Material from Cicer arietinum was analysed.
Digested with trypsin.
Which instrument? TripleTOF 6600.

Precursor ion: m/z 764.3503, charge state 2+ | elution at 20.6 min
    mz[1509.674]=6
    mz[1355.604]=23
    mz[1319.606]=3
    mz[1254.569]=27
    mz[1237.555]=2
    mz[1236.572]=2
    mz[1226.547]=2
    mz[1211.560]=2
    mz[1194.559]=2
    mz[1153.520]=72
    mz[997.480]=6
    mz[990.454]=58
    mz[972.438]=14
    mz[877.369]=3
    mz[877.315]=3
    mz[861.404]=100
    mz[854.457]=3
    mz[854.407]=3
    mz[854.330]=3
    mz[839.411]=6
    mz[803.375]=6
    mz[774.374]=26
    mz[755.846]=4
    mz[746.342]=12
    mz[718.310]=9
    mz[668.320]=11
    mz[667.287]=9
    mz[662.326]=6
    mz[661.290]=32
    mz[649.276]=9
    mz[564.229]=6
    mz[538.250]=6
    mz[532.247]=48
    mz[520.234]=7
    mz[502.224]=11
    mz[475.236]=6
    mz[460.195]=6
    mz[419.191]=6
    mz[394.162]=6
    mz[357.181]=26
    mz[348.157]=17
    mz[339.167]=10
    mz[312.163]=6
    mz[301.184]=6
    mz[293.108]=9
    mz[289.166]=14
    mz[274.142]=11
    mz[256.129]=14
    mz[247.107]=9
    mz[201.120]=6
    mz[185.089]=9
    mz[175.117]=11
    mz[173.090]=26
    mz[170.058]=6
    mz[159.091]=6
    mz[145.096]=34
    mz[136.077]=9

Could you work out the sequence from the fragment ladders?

Since the precursor at m/z 764.3503 has charge 2+, its neutral mass is 1526.686 Da.

The y ladder begins at 19.018 (water plus a proton) and is read from the C-terminus:
y1 175.117: +156.099 = R
y2 289.166: +114.049 = N
y(n) 532.247: +243.081 = a gap (could be D + Q, or E + N, or G + W, in either order)
y(n) 661.290: +129.043 = E
y(n) 774.374: +113.084 = L/I
y(n) 861.404: +87.030 = S
y(n) 990.454: +129.050 = E
y(n) 1153.520: +163.066 = Y
y(n) 1254.569: +101.049 = T
y(n) 1355.604: +101.035 = T
Remaining mass between the last y ion and MH+: 172.09 = a gap (could be A + T, in either order)

b-ion series, N-terminus onward, starting at 1.007 (a proton):
b2 173.090: +172.083 = a gap (could be A + T, in either order)
b3 274.142: +101.052 = T
b5 538.250: +264.108 = a gap (could be T + Y, in either order)
b6 667.287: +129.037 = E

The steps fix <gap 172.083>TTYESLE<gap 243.081>NR, where a mass stands for residues that they leave open. I and L are not distinguished.

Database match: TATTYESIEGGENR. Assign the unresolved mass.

The gap of 172.083 is TA, calculated 172.085.
The gap of 243.081 is GGE, calculated 243.086.
Peptide mass: 1526.685 Da (calculated).

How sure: 99%
Assigned peaks:
* 861.404 = y8
* 1153.520 = y10
* 990.454 = y9
* 532.247 = y5
* 145.096 = a2
* 661.290 = y6
* 1254.569 = y11
* 173.090 = b2
* 357.181 = b4-H2O
* 774.374 = y7
* 1355.604 = y12
* 256.129 = b3-H2O
* 289.166 = y2
* 972.438 = y9-H2O
* 175.117 = y1
* 274.142 = b3
* 649.276 = b6-H2O
* 136.077 = imm(Y)
* 667.287 = b6
* 520.234 = b5-H2O
* 394.162 = TYE internal
* 538.250 = b5
* 755.846 = precursor-NH3^2+
* 1236.572 = y11-H2O
* 1237.555 = y11-NH3